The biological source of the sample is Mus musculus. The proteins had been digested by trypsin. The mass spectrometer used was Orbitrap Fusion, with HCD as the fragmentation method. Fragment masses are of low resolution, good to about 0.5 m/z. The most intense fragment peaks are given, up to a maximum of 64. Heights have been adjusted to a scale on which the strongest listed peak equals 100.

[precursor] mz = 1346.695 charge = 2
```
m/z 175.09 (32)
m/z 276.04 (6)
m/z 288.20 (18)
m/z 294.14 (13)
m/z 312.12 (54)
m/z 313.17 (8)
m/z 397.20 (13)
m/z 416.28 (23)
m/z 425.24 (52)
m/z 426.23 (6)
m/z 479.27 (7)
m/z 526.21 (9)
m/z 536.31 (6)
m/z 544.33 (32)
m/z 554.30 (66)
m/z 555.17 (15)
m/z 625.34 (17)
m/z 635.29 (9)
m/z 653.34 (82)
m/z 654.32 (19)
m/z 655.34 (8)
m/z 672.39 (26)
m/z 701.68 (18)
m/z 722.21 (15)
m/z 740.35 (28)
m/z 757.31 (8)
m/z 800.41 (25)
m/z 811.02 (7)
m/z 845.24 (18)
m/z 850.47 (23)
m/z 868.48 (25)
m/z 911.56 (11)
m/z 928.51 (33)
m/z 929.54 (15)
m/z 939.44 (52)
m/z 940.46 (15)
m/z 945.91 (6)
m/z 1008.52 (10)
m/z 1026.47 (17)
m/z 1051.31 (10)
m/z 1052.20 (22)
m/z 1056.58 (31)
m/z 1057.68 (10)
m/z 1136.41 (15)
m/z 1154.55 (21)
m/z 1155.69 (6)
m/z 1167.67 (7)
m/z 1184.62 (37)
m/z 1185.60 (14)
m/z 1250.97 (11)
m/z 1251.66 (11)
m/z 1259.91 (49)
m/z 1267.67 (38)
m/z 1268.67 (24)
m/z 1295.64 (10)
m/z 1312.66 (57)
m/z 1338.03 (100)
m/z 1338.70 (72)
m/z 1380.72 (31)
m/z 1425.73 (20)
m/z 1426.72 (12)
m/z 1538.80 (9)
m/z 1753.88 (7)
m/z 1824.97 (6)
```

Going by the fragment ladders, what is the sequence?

Converting the precursor at m/z 1346.695 (2+) to neutral mass gives 2691.375 Da.

y ladder as read from the C-terminus, with water plus a proton (19.018) as the base:
y2 288.20: +269.18 = a gap that fits L/I + R (order open)
y3 416.28: +128.08 = K/Q
y4 544.33: +128.05 = K/Q
y5 672.39: +128.06 = K/Q
y6 800.41: +128.02 = K/Q
y7 928.51: +128.10 = K/Q
y8 1056.58: +128.07 = K/Q
y9 1184.62: +128.04 = K/Q
y10 1312.66: +128.04 = K/Q
y11 1425.73: +113.07 = L/I
y12 1538.80: +113.07 = L/I
y14 1753.88: +215.08 = a gap that fits K/Q + S, or N + T (order open)
y15 1824.97: +71.09 = A
MH+ - last y ion: 867.41 = an unassigned stretch

Beginning at a proton (1.007), read the b ions from the N-terminus:
b? 312.12: +311.11 = an unassigned stretch
b? 425.24: +113.12 = L/I
b? 554.30: +129.06 = E
b? 653.34: +99.04 = V
b? 740.35: +87.01 = S
b? 868.48: +128.13 = K/Q
b? 939.44: +70.96 = A
b? 1026.47: +87.03 = S
b? 1154.55: +128.08 = K/Q
b? 1267.67: +113.12 = L/I
b? 1380.72: +113.05 = L/I

That gives [311.11]LEVS(K/Q)AS(K/Q)LL(K/Q)(K/Q)(K/Q)(K/Q)(K/Q)(K/Q)(K/Q)(K/Q)[269.18]; these steps do not settle the rest. L stands for leucine or isoleucine, which have the same mass.

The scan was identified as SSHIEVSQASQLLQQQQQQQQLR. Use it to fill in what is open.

The gap of 311.11 is SSH, calculated 311.123.
The gap of 269.18 is LR, calculated 269.185.
Calculated mass 2691.369 Da; observed 2691.375 Da.

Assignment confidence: very high, 99%
Peak labels: y(1) or b(2) = 175.09, y(2) = 288.20, b(3)-18 = 294.14, b(3) = 312.12, a(4) = 397.20, y(3) = 416.28, b(4) = 425.24, b(4) 13C = 426.23, a(5) or y(4)-18 = 526.21, b(5)-18 = 536.31, y(4) = 544.33, b(5) = 554.30, b(5) 13C = 555.17, a(6) = 625.34, b(6)-18 = 635.29, b(6) = 653.34, b(6) 13C = 654.32, y(5) = 672.39, b(7)-18 = 722.21, b(7) = 740.35, y(6) = 800.41, b(8)-18 = 850.47, b(8) = 868.48, a(9) or y(7)-17 = 911.56, y(7) = 928.51, y(7) 13C = 929.54, b(9) = 939.44, b(9) 13C = 940.46, b(10)-18 = 1008.52, b(10) = 1026.47, y(8) = 1056.58, y(8) 13C = 1057.68, b(11) = 1154.55, b(11) 13C = 1155.69, y(9)-17 = 1167.67, y(9) = 1184.62, y(9) 13C = 1185.60, y(21)(2+) or b(22)(2+) = 1259.91, b(12) = 1267.67, b(12) 13C = 1268.67, y(10)-17 = 1295.64, y(10) = 1312.66, precursor-18(2+) = 1338.03, b(13) = 1380.72, y(11) = 1425.73, y(11) 13C = 1426.72, y(12) = 1538.80, y(14) = 1753.88, y(15) = 1824.97